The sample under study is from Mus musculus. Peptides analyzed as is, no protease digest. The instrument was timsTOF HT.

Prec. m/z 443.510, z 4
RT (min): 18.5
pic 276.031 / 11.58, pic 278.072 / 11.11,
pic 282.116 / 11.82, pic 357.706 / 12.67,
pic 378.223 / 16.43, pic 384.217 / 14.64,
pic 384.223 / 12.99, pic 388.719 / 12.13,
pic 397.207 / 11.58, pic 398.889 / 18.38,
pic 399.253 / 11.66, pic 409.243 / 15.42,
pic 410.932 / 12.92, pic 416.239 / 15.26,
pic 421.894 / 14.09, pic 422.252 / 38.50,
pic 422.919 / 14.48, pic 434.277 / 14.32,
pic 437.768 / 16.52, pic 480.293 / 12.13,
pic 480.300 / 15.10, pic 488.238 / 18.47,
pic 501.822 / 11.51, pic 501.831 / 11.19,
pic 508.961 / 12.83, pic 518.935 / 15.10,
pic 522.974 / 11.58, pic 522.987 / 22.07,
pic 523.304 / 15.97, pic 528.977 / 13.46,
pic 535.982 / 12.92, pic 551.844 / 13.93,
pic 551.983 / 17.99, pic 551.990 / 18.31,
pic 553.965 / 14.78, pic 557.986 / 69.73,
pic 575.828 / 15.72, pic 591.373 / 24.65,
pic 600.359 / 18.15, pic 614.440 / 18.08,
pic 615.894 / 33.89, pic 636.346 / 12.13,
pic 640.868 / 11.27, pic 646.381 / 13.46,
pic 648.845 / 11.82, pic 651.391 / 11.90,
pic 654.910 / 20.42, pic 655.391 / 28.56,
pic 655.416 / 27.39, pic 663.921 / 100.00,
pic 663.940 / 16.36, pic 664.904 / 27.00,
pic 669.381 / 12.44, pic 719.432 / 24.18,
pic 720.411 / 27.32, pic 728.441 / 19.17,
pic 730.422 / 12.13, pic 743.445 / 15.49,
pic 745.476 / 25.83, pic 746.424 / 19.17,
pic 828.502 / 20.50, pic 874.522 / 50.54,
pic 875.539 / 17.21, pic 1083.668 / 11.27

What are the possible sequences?
VSEEPKVKEMVRVLK, 99%

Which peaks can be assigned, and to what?
* 614.440 = y5+
* 745.476 = y6+
* 874.522 = y7+
* 437.768 = y7++
* 663.921 = y11++
* 728.441 = y12++
* 528.977 = y13+++
* 557.986 = y14+++
* 1083.668 = y9-H2O+
* 654.910 = y11-H2O++
* 719.432 = y12-H2O++
* 655.416 = y11-H2O++ M+1